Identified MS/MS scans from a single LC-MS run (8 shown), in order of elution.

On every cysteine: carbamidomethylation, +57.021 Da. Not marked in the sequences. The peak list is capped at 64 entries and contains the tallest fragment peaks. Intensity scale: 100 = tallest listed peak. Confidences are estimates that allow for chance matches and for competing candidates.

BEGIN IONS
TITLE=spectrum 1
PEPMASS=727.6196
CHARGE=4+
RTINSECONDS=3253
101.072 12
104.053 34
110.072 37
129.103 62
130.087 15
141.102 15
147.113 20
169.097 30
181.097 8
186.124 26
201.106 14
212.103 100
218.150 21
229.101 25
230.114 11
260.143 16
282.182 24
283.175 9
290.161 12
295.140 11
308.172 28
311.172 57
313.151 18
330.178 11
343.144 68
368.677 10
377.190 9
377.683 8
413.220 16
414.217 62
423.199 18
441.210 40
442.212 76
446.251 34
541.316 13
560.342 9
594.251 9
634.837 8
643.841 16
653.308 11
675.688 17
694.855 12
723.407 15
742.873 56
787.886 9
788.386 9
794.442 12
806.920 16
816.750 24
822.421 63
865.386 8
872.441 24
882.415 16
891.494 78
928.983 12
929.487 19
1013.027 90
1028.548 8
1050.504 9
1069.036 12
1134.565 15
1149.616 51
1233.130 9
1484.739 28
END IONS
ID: MPNVPNTQPAIMKPTEEHPAYTQIAK picked at isotope +1
How sure: highly likely, 90%
Species: Homo sapiens
Neutral mass: 2906.449 Da (M+1 peak)
Peak assignments:
| m/z | ion |
|---|---|
| 147.11 | y1 |
| 218.15 | y2 |
| 560.34 | y5 |
| 723.41 | y6 |
| 794.44 | y7 |
| 891.49 | y8 |
| 446.25 | y8²⁺ |
| 1028.55 | y9 |
| 1484.74 | y13 |
| 742.87 | y13²⁺ |
| 806.92 | y14²⁺ |
| 872.44 | y15²⁺ |
| 928.98 | y16²⁺ |
| 1013.03 | y18²⁺ |
| 675.69 | y18³⁺ |
| 1233.13 | y22²⁺ |
| 822.42 | y22³⁺ |
| 229.10 | b2 |
| 343.14 | b3 |
| 442.21 | b4 |
| 653.31 | b6 |
| 882.42 | b8 |
| 1050.50 | b10 |
| 129.10 | y1-H2O |
| 130.09 | y1-NH3 |
| 865.39 | b8-NH3 |
| 201.11 | a2 |
| 414.22 | a4 |
| 141.10 | internal-PA-CO |
| 169.10 | internal-PA |
| 212.10 | internal-PN |
| 230.11 | internal-TQ |
| 260.14 | internal-MK |
| 282.18 | internal-PAI |
| 295.14 | internal-PNT-H2O |
| 311.17 | internal-PNV |
| 313.15 | internal-PNT |
| 413.22 | internal-PAIM |
| 441.21 | internal-PNTQ |
| 541.32 | internal-PAIMK |
| 594.25 | internal-PTEEH |
| 101.07 | imm Q |
| 104.05 | imm M |
| 110.07 | imm H |
| 929.49 | y16²⁺ iso1 |

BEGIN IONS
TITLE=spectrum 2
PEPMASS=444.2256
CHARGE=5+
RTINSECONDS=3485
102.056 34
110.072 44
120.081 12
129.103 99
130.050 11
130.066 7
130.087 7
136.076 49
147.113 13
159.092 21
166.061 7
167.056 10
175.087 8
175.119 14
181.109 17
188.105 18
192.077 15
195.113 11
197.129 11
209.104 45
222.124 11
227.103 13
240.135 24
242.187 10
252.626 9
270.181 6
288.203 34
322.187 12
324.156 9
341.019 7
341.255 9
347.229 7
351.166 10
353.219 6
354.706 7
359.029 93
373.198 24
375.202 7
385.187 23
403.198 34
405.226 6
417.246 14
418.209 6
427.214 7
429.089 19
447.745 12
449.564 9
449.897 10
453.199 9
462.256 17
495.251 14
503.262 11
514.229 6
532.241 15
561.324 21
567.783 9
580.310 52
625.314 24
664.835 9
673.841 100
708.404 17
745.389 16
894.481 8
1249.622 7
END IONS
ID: EKYELAHPPEEWKYELR
How sure: almost certain, 99%
Species: Homo sapiens
Neutral mass: 2216.092 Da
Peak assignments:
| m/z | ion |
|---|---|
| 175.12 | y1 |
| 288.20 | y2 |
| 417.25 | y3 |
| 580.31 | y4 |
| 708.40 | y5 |
| 354.71 | y5²⁺ |
| 894.48 | y6 |
| 447.75 | y6²⁺ |
| 1249.62 | y9 |
| 625.31 | y9²⁺ |
| 673.84 | y10²⁺ |
| 449.56 | y10³⁺ |
| 495.25 | y11³⁺ |
| 503.26 | y7-H2O²⁺ |
| 567.78 | y8-H2O²⁺ |
| 664.84 | y10-H2O²⁺ |
| 240.14 | b2-H2O |
| 403.20 | b3-H2O |
| 532.24 | b4-H2O |
| 427.21 | b7-H2O²⁺ |
| 102.06 | a1 |
| 181.11 | internal-AH-CO |
| 195.11 | internal-PP |
| 209.10 | internal-AH |
| 227.10 | internal-PE |
| 322.19 | internal-LAH |
| 324.16 | internal-PPE |
| 453.20 | internal-PPEE |
| 110.07 | imm H |
| 136.08 | imm Y |
| 159.09 | imm W |
| 449.90 | y10³⁺ iso1 |

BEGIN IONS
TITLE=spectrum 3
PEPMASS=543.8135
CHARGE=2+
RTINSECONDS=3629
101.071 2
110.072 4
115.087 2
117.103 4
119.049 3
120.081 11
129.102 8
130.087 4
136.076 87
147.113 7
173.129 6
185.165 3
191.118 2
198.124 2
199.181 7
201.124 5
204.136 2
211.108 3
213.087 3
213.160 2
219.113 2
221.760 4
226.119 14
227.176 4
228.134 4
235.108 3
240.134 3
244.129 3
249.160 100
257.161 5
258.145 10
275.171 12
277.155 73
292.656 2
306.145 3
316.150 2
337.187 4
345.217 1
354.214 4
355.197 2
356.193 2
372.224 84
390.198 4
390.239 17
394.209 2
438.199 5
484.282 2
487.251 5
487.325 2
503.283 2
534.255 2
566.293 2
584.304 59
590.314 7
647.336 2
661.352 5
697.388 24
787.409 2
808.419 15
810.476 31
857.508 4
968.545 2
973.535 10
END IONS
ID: IYLLPDPQK
How sure: almost certain, 99%
Species: Homo sapiens
Neutral mass: 1085.612 Da
Peak assignments:
| m/z | ion |
|---|---|
| 147.11 | y1 |
| 275.17 | y2 |
| 372.22 | y3 |
| 487.25 | y4 |
| 244.13 | y4²⁺ |
| 584.30 | y5 |
| 292.66 | y5²⁺ |
| 697.39 | y6 |
| 810.48 | y7 |
| 973.54 | y8 |
| 277.16 | b2 |
| 390.24 | b3 |
| 129.10 | y1-H2O |
| 130.09 | y1-NH3 |
| 257.16 | y2-H2O |
| 258.15 | y2-NH3 |
| 354.21 | y3-H2O |
| 355.20 | y3-NH3 |
| 566.29 | y5-H2O |
| 249.16 | a2 |
| 198.12 | internal-PQ-CO |
| 199.18 | internal-LL-CO |
| 213.09 | internal-PD |
| 226.12 | internal-PQ |
| 227.18 | internal-LL |
| 438.20 | internal-PDPQ |
| 101.07 | imm Q |
| 136.08 | imm Y |

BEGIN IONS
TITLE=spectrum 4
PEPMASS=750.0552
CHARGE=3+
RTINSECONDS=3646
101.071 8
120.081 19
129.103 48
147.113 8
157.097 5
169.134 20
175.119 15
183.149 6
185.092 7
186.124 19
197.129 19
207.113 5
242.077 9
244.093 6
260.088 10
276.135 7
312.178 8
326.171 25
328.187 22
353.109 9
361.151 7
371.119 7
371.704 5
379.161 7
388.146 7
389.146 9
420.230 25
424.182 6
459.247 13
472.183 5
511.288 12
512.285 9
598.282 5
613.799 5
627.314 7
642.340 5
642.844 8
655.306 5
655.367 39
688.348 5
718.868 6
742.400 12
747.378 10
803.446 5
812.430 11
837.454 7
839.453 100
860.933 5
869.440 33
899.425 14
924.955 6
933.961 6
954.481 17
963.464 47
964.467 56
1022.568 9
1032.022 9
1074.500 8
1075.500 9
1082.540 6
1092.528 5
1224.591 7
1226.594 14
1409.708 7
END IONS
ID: GKPVEPFGPIGSQDPSPVFHR
How sure: almost certain, 99%
Species: Homo sapiens
Neutral mass: 2247.144 Da
Peak assignments:
| m/z | ion |
|---|---|
| 175.12 | y1 |
| 312.18 | y2 |
| 459.25 | y3 |
| 655.37 | y5 |
| 328.19 | y5²⁺ |
| 742.40 | y6 |
| 371.70 | y6²⁺ |
| 839.45 | y7 |
| 420.23 | y7²⁺ |
| 954.48 | y8 |
| 1082.54 | y9 |
| 1226.59 | y11 |
| 613.80 | y11²⁺ |
| 718.87 | y13²⁺ |
| 747.38 | y14²⁺ |
| 869.44 | y16²⁺ |
| 933.96 | y17²⁺ |
| 1032.02 | y19²⁺ |
| 688.35 | y19³⁺ |
| 186.12 | b2 |
| 511.29 | b5 |
| 812.43 | b8 |
| 1022.57 | b10 |
| 1409.71 | b14 |
| 860.93 | y16-NH3²⁺ |
| 924.96 | y17-H2O²⁺ |
| 157.10 | internal-PS-CO |
| 169.13 | internal-PV-CO |
| 185.09 | internal-PS |
| 197.13 | internal-PV |
| 244.09 | internal-QD |
| 326.17 | internal-PVE |
| 388.15 | internal-GSQD |
| 512.29 | internal-PFGPI |
| 598.28 | internal-PIGSQD |
| 627.31 | internal-PVEPFG |
| 101.07 | imm Q |
| 120.08 | imm F |

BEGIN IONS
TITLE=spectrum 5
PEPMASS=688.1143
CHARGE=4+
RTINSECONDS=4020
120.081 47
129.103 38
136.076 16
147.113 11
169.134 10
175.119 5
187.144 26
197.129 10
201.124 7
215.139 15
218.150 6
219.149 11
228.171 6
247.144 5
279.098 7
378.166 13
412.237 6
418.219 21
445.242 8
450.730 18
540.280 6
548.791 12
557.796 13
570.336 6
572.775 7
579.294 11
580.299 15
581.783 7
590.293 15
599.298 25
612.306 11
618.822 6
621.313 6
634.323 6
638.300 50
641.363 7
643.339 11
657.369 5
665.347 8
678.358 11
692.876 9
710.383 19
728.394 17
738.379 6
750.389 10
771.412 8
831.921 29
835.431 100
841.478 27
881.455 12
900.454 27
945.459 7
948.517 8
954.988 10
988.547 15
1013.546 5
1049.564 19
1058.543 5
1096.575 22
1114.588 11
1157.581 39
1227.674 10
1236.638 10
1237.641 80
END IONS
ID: KATGSPVSIFVYDVKPGAEEQTQVAK
How sure: highly likely, 90%
Species: Homo sapiens
Neutral mass: 2748.428 Da
Peak assignments:
| m/z | ion |
|---|---|
| 147.11 | y1 |
| 218.15 | y2 |
| 1157.58 | y11 |
| 579.29 | y11²⁺ |
| 643.34 | y12²⁺ |
| 692.88 | y13²⁺ |
| 750.39 | y14²⁺ |
| 831.92 | y15²⁺ |
| 881.46 | y16²⁺ |
| 954.99 | y17²⁺ |
| 445.24 | b5 |
| 641.36 | b7 |
| 728.39 | b8 |
| 841.48 | b9 |
| 988.55 | b10 |
| 129.10 | y1-H2O |
| 201.12 | y2-NH3 |
| 710.38 | b8-H2O |
| 412.24 | b9-H2O²⁺ |
| 378.17 | internal-VYD |
| 120.08 | imm F |
| 136.08 | imm Y |

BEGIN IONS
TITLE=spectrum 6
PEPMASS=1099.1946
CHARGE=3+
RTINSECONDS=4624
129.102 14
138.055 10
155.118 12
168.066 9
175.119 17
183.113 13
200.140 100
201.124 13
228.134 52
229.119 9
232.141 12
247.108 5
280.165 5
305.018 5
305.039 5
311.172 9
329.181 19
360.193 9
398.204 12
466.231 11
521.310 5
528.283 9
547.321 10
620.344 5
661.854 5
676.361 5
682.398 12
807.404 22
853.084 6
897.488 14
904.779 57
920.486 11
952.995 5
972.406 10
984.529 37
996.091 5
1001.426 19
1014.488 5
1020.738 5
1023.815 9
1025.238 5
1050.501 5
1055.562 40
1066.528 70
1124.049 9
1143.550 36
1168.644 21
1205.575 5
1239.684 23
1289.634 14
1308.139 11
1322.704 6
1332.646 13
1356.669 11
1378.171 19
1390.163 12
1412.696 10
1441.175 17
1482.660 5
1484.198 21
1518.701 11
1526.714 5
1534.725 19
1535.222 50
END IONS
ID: NITSTDSSYQMYHQSEALALASSQSHLLGR
How sure: highly likely, 90%
Species: Homo sapiens
Neutral mass: 3294.562 Da
Peak assignments:
| m/z | ion |
|---|---|
| 175.12 | y1 |
| 232.14 | y2 |
| 682.40 | y6 |
| 897.49 | y8 |
| 984.53 | y9 |
| 1055.56 | y10 |
| 528.28 | y10²⁺ |
| 1168.64 | y11 |
| 1239.68 | y12 |
| 620.34 | y12²⁺ |
| 953.00 | y18²⁺ |
| 1332.65 | y24²⁺ |
| 1390.16 | y25²⁺ |
| 1484.20 | y27²⁺ |
| 1534.73 | y28²⁺ |
| 228.13 | b2 |
| 329.18 | b3 |
| 972.41 | b17²⁺ |
| 311.17 | b3-H2O |
| 398.20 | b4-H2O |
| 200.14 | a2 |
| 1535.22 | y28²⁺ iso1 |

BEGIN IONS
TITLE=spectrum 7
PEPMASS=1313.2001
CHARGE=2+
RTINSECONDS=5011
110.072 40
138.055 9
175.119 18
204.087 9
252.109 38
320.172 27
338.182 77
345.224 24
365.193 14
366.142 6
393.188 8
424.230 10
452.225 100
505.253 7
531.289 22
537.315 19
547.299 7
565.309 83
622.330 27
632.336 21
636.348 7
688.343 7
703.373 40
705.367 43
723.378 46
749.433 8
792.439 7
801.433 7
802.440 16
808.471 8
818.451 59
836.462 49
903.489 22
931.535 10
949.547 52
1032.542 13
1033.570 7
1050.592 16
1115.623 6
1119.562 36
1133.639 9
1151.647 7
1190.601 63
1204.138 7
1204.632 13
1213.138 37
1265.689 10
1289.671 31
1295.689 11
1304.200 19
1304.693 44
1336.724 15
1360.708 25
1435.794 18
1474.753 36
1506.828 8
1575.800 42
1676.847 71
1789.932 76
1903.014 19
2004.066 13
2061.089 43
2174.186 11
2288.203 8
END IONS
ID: SIHNLGTILTTNAVASETVATGEGLR
How sure: almost certain, 99%
Species: Homo sapiens
Neutral mass: 2624.386 Da
Peak assignments:
| m/z | ion |
|---|---|
| 175.12 | y1 |
| 345.22 | y3 |
| 531.29 | y5 |
| 632.34 | y6 |
| 703.37 | y7 |
| 802.44 | y8 |
| 903.49 | y9 |
| 1032.54 | y10 |
| 1119.56 | y11 |
| 1190.60 | y12 |
| 1289.67 | y13 |
| 1360.71 | y14 |
| 1474.75 | y15 |
| 1575.80 | y16 |
| 1676.85 | y17 |
| 1789.93 | y18 |
| 1903.01 | y19 |
| 2004.07 | y20 |
| 2061.09 | y21 |
| 2174.19 | y22 |
| 2288.20 | y23 |
| 1213.14 | y24²⁺ |
| 338.18 | b3 |
| 452.23 | b4 |
| 565.31 | b5 |
| 622.33 | b6 |
| 723.38 | b7 |
| 836.46 | b8 |
| 949.55 | b9 |
| 1050.59 | b10 |
| 1151.65 | b11 |
| 1265.69 | b12 |
| 1336.72 | b13 |
| 1435.79 | b14 |
| 1506.83 | b15 |
| 1204.14 | y24-H2O²⁺ |
| 1204.63 | y24-NH3²⁺ |
| 320.17 | b3-H2O |
| 547.30 | b5-H2O |
| 705.37 | b7-H2O |
| 818.45 | b8-H2O |
| 931.54 | b9-H2O |
| 1033.57 | b10-NH3 |
| 1133.64 | b11-H2O |
| 424.23 | a4 |
| 537.32 | a5 |
| 808.47 | a8 |
| 1304.20 | p-H2O²⁺ |
| 1304.69 | p-NH3²⁺ |
| 252.11 | internal-HN |
| 365.19 | internal-IHN |
| 110.07 | imm H |

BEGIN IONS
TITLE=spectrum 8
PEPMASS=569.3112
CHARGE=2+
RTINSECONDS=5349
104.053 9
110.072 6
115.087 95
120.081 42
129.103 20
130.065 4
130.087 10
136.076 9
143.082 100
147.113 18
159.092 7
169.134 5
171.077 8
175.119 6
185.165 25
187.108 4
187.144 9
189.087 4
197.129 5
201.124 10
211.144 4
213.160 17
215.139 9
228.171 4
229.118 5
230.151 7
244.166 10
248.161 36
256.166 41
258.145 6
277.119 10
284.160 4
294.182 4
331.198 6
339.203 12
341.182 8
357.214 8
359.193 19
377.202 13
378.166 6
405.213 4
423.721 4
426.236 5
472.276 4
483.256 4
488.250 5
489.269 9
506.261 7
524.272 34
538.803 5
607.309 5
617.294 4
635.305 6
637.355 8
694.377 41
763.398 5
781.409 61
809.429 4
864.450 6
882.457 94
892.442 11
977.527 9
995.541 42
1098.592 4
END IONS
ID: (carb)-VLTSGIFETK
How sure: almost certain, 99%
Species: Homo sapiens
Neutral mass: 1136.608 Da
Peak assignments:
| m/z | ion |
|---|---|
| 147.11 | y1 |
| 248.16 | y2 |
| 377.20 | y3 |
| 524.27 | y4 |
| 637.36 | y5 |
| 694.38 | y6 |
| 781.41 | y7 |
| 882.46 | y8 |
| 995.54 | y9 |
| 143.08 | b1 |
| 256.17 | b2 |
| 357.21 | b3 |
| 129.10 | y1-H2O |
| 130.09 | y1-NH3 |
| 230.15 | y2-H2O |
| 359.19 | y3-H2O |
| 506.26 | y4-H2O |
| 763.40 | y7-H2O |
| 864.45 | y8-H2O |
| 977.53 | y9-H2O |
| 489.27 | y9-H2O²⁺ |
| 339.20 | b3-H2O |
| 426.24 | b4-H2O |
| 483.26 | b5-H2O |
| 115.09 | a1 |
| 228.17 | a2 |
| 171.08 | internal-TS-H2O |
| 187.14 | internal-LT-CO |
| 189.09 | internal-TS |
| 197.13 | internal-LT-H2O |
| 215.14 | internal-LT |
| 258.15 | internal-SGI |
| 277.12 | internal-FE |
| 378.17 | internal-FET |
| 405.21 | internal-SGIF |
| 120.08 | imm F |

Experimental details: The biological material was derived from Homo sapiens. Recorded for this sample: material: bladder tissue; method: LC-MS/MS, Q Exactive HF. Digest: trypsin. The fragmentation method was HCD.